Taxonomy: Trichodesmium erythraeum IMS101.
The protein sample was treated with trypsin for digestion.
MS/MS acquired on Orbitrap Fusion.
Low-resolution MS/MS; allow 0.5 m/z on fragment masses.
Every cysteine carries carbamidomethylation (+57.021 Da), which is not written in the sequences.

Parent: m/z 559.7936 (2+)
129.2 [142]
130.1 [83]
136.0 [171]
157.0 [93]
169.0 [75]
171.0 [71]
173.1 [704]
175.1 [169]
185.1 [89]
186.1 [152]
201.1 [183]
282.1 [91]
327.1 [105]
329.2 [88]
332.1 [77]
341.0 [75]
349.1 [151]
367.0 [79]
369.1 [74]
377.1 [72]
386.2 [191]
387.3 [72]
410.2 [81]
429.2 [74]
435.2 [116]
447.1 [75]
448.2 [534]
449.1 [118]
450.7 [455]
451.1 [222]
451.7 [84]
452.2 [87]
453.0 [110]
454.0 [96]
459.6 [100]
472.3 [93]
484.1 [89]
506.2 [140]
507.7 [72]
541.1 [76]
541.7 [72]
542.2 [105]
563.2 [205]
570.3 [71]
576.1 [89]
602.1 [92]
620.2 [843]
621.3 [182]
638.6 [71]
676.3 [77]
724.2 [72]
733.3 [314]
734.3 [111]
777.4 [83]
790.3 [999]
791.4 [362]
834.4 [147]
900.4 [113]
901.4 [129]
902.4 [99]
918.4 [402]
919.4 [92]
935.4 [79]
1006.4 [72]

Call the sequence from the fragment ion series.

The 2+ precursor at m/z 559.7936 corresponds to a neutral mass of 1117.573 Da.

y-ion ladder, read starting at the C-terminus, from H2O plus a proton (19.018):
y1 175.1: +156.1 = R
y3 349.1: +174.0 = tentatively S + S
y4 448.2: +99.1 = V
y5 563.2: +115.0 = D
y6 620.2: +57.0 = G
y7 733.3: +113.1 = L/I
y8 790.3: +57.0 = G
y9 918.4: +128.1 = K/Q
Remaining mass between the last y ion and MH+: 200.2 = a mass that would fit A + E, or L/I + S, or T + V

Beginning at a proton (1.007), read the b ions from the N-terminus:
b2 201.1: +200.1 = a mass that would fit A + E, or L/I + S, or T + V
b3 329.2: +128.1 = K/Q
b4 386.2: +57.0 = G

Putting the steps together: <200.1>(K/Q)GLGDV<174.0>R. This is not a full sequence. I and L are not distinguished.

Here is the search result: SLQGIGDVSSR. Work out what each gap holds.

The gap of 200.1 is SL, calculated 200.116.
The gap of 174.0 is SS, calculated 174.064.
Calculated mass 1117.573 Da; observed 1117.573 Da.

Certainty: 0.99
Annotation: 175.1 (y_1); 349.1 (y_3); 448.2 (y_4); 563.2 (y_5); 282.1 (y_5++); 620.2 (y_6); 733.3 (y_7); 790.3 (y_8); 918.4 (y_9); 201.1 (b_2); 329.2 (b_3); 386.2 (b_4); 157.0 (y_1-H2O); 332.1 (y_3-NH3); 900.4 (y_9-H2O); 901.4 (y_9-NH3); 450.7 (y_9-H2O++); 369.1 (b_4-NH3); 173.1 (a_2); 449.1 (y_4 isotope); 621.3 (y_6 isotope); 734.3 (y_7 isotope); 791.4 (y_8 isotope); 919.4 (y_9 isotope)